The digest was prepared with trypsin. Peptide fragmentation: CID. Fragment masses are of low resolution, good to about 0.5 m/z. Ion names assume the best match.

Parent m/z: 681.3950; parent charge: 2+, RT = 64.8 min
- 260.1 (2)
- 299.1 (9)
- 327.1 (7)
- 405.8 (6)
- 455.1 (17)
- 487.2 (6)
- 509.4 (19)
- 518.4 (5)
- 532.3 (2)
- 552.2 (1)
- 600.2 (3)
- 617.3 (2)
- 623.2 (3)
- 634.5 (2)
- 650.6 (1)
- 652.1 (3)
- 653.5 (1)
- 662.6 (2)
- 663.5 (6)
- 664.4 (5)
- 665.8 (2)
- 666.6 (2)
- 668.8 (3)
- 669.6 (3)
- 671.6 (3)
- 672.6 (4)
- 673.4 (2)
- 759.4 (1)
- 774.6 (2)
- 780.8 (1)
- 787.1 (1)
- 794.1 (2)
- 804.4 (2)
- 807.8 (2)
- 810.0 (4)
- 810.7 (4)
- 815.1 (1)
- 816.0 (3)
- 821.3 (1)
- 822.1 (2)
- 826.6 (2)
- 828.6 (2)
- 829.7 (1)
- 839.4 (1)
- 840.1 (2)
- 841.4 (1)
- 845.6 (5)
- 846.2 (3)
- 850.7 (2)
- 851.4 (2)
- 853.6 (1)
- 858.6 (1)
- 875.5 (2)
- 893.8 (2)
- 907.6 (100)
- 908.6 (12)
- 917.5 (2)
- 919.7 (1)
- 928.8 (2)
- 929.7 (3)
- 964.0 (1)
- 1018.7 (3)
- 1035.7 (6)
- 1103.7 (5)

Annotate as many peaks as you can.
487.2	y4
405.8	y7++ +PLI
907.6	y8 +P
1035.7	y9 +Q
518.4	y9++
327.1	b2 +YY
455.1	b3 +Q
875.5	b7
1018.7	y9-NH3
509.4	y9-H2O++
299.1	a2
908.6	y8 isotope

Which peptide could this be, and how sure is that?
YYQPPLINIIK
Probability correct: 99%

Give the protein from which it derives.
[FeFe] hydrogenase, group B1/B3 (SAMN02745229_01661, A0A1M5YPX9, Butyrivibrio fibrisolvens), residues 96 to 106.